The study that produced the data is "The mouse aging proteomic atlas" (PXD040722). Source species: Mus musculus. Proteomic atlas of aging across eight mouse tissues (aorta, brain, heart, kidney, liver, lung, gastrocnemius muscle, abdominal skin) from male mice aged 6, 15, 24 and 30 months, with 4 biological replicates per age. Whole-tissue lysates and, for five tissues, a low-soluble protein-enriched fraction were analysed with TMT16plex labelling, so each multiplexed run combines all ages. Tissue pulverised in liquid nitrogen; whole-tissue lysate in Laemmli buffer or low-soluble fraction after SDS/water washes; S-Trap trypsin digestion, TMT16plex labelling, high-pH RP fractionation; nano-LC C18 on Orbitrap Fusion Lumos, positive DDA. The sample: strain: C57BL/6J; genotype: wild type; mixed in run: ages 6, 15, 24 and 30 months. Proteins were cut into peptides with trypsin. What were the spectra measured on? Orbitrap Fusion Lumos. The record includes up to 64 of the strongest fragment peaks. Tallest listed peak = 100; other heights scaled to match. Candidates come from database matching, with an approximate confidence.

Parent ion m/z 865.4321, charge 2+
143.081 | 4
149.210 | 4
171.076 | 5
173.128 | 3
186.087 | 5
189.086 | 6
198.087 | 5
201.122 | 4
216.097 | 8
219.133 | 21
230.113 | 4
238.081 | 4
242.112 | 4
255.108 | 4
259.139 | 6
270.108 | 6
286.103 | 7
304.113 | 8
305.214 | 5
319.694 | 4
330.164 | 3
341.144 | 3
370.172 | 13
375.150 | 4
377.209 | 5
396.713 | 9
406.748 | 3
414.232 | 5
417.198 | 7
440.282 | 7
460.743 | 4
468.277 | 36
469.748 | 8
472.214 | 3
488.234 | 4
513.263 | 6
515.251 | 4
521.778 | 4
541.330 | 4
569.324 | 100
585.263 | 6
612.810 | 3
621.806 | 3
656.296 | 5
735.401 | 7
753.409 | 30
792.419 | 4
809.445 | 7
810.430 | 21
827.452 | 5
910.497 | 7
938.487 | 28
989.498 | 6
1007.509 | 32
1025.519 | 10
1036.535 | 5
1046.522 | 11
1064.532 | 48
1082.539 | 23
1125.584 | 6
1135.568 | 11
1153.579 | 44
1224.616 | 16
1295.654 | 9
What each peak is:
ion	m/z
y2 +SL	219.13
b1 +[TMTpro]-Y	468.28
b2 +T	569.32
b4 +PS	753.41
b5 +G	810.43
b6 +Q	938.49
b7 +S	1025.52
b8 +G	1082.54
b9 +A	1153.58
b10 +A	1224.62
b11 +A	1295.65
y2-H2O	201.12
y3-H2O	330.16
y4-H2O	417.20
y5-H2O	488.23
b4-H2O	735.40
b5-H2O	792.42
b7-H2O	1007.51
b8-H2O	1064.53
b9-H2O	1135.57
a1	440.28
a2	541.33
a6	910.50
a9	1125.58
int AA	143.08
int GQ	186.09
int QS-H2O	198.09
int QS	216.10
int AAS	230.11
int PSG	242.11
int SES-H2O	286.10
int SES	304.11
int PSGQ	370.17
int ASES	375.15
intact tag	305.21
Match: [TMTpro]-YTPSGQSGAAASESL
Certainty: 99%
Formula: C67[13C]7H117N17[15N]2O28; Precursor error: +0.3 ppm; Matched intensity: 79%; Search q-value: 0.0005; Peptide ends: one end was not made by the enzyme; Residues the ladder does not order: P3-S4, S12-E13, S14-L15